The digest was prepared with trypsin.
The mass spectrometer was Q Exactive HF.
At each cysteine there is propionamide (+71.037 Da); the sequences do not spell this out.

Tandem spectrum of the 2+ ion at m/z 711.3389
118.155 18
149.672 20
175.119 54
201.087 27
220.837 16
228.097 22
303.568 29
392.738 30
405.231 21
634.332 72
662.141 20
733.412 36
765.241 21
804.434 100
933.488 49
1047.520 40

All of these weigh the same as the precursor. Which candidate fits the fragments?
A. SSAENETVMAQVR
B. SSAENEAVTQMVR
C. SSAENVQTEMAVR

B, SSAENEAVTQMVR.

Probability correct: 0.99
Peak assignments: y1 = 175.119, AE internal = 201.087, b3-H2O = 228.097, y3 = 405.231, y5 = 634.332, y6 = 733.412, y7 = 804.434, y8 = 933.488, y9 = 1047.520